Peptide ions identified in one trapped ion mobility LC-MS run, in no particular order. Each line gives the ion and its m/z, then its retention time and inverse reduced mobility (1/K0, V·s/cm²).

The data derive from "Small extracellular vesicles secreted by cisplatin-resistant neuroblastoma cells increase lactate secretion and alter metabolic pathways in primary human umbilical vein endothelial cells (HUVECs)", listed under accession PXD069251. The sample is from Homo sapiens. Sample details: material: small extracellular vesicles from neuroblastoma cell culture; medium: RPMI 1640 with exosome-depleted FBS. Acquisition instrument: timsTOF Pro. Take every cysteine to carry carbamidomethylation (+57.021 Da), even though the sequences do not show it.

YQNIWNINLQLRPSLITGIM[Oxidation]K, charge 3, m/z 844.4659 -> 1/K0 0.960, RT 50.4 min
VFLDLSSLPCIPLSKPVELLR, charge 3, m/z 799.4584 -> 1/K0 0.949, RT 57.4 min
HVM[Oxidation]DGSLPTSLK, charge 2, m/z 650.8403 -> 1/K0 0.940, RT 17.5 min
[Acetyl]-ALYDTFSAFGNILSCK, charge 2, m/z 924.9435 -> 1/K0 1.125, RT 57.0 min
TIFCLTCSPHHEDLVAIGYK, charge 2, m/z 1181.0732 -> 1/K0 1.268, RT 35.8 min
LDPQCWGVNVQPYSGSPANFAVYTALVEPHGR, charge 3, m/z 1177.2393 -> 1/K0 1.148, RT 51.1 min
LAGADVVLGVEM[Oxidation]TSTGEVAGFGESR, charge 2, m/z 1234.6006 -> 1/K0 1.300, RT 45.1 min
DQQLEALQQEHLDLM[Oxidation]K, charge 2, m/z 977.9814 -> 1/K0 1.209, RT 30.5 min
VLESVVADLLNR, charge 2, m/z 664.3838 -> 1/K0 0.976, RT 47.8 min
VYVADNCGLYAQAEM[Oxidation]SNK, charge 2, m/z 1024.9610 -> 1/K0 1.140, RT 25.4 min
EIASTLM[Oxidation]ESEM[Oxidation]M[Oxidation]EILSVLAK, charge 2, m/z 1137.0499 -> 1/K0 1.239, RT 50.5 min
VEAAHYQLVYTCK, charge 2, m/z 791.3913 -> 1/K0 1.048, RT 21.2 min
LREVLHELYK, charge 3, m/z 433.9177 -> 1/K0 0.765, RT 19.8 min
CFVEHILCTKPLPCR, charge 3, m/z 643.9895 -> 1/K0 0.880, RT 29.9 min
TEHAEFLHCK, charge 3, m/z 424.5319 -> 1/K0 0.730, RT 10.4 min
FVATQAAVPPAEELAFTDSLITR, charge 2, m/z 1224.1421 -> 1/K0 1.324, RT 52.2 min
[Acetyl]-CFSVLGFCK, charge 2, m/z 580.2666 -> 1/K0 0.896, RT 47.3 min
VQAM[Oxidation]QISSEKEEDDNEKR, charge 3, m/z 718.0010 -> 1/K0 0.931, RT 9.6 min
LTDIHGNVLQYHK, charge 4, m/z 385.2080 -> 1/K0 0.739, RT 18.2 min
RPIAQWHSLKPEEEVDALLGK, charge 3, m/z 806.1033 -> 1/K0 0.950, RT 36.2 min
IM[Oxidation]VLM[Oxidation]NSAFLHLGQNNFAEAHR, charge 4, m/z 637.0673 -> 1/K0 0.874, RT 36.8 min
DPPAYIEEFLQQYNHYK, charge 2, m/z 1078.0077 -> 1/K0 1.258, RT 50.6 min
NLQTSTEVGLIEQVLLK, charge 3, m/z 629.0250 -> 1/K0 0.930, RT 56.2 min
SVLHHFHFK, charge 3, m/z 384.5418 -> 1/K0 0.697, RT 12.8 min
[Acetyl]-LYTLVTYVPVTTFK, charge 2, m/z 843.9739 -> 1/K0 1.076, RT 56.9 min
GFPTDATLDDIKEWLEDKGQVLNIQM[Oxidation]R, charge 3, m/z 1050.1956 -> 1/K0 1.125, RT 54.3 min
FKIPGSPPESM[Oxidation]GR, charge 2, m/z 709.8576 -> 1/K0 0.971, RT 20.4 min
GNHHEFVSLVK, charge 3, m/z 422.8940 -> 1/K0 0.789, RT 15.3 min
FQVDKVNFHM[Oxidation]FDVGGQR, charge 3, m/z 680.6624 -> 1/K0 0.869, RT 31.7 min
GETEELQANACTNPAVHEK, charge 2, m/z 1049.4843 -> 1/K0 1.198, RT 16.8 min
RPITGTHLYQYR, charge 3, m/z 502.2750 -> 1/K0 0.844, RT 14.2 min
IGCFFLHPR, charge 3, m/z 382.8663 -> 1/K0 0.721, RT 27.7 min
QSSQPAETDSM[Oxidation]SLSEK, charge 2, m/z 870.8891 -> 1/K0 1.059, RT 12.4 min
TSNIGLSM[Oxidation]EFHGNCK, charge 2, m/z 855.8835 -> 1/K0 1.102, RT 18.5 min
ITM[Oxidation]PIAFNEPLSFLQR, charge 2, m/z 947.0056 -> 1/K0 1.129, RT 50.9 min
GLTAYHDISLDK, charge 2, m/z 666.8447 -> 1/K0 0.963, RT 23.6 min
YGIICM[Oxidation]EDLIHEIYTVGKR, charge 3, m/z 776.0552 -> 1/K0 0.990, RT 42.7 min
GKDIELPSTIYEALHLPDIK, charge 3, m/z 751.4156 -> 1/K0 0.981, RT 49.1 min
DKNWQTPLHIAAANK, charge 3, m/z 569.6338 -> 1/K0 0.803, RT 23.5 min
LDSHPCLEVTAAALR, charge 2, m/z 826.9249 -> 1/K0 1.066, RT 29.6 min
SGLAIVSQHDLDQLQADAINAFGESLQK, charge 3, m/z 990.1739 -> 1/K0 1.062, RT 54.6 min
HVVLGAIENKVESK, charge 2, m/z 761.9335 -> 1/K0 1.084, RT 19.3 min
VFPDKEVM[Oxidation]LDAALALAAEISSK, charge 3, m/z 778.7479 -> 1/K0 1.046, RT 53.0 min
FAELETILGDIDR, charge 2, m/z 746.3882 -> 1/K0 0.999, RT 51.7 min
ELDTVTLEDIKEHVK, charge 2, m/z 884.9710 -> 1/K0 1.168, RT 31.3 min
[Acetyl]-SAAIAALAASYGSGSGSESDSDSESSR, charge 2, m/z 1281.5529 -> 1/K0 1.355, RT 48.5 min
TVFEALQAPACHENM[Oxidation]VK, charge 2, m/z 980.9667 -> 1/K0 1.188, RT 26.5 min
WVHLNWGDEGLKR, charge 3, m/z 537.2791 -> 1/K0 0.822, RT 29.0 min
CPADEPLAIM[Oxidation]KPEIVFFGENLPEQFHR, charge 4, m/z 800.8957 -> 1/K0 1.048, RT 47.2 min
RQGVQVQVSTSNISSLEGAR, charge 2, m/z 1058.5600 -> 1/K0 1.173, RT 27.0 min
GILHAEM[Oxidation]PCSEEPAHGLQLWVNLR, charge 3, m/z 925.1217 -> 1/K0 1.017, RT 39.4 min
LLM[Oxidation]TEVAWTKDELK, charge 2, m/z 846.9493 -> 1/K0 1.126, RT 31.5 min
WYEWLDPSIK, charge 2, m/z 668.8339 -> 1/K0 0.956, RT 44.3 min
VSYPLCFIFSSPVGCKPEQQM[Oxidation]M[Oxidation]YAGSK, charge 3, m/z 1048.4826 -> 1/K0 1.050, RT 46.9 min
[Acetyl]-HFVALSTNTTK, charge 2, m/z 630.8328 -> 1/K0 0.972, RT 25.9 min
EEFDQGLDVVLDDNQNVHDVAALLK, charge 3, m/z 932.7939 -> 1/K0 1.023, RT 51.1 min
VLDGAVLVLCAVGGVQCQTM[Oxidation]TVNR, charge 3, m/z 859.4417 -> 1/K0 1.080, RT 50.5 min
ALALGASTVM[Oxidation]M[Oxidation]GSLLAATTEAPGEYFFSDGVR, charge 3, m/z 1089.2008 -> 1/K0 1.227, RT 54.8 min